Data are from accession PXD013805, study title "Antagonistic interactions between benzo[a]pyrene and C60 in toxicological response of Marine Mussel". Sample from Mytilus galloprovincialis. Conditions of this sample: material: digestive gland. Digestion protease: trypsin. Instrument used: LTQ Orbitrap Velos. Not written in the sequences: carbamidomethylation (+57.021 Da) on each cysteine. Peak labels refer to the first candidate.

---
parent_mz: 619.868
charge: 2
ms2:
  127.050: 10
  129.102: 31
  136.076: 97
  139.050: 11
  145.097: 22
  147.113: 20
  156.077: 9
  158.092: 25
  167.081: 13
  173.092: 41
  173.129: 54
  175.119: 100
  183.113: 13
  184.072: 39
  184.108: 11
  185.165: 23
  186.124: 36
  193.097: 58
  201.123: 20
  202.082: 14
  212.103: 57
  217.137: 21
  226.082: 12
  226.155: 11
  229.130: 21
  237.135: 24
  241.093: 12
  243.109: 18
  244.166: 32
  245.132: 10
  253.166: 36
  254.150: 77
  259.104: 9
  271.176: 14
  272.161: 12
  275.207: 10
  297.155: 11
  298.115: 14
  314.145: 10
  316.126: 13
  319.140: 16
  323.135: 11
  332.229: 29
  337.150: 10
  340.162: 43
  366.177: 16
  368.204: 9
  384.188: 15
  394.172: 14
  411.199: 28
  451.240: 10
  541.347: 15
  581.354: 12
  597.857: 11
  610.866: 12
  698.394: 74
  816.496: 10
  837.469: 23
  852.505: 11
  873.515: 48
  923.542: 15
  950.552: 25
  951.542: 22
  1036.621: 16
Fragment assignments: 175.119 y(1) +R, 698.394 y(6), 173.092 b(2) +AT, 272.161 b(3) +V, 541.347 b(5) +IR, 271.176 b(5) 2+, 951.542 b(9), 158.092 y(1)-NH3, 837.469 y(7)-NH3, 950.552 y(8)-NH3, 254.150 b(3)-H2O, 145.097 a(2), 244.166 a(3), 923.542 a(9), 610.866 prec-H2O 2+, 314.145 internal-NQA, 340.162 internal-PNQ, 368.204 internal-RPN, 411.199 internal-PNQA
Putative peptide: ATVIRPNQAIR - 99%
Elemental formula: C53H95N19O15
Matched intensity: 38%
Bond coverage: 5 of 10
Residues the ladder does not order: A1-T2, I4-R5, P6-A9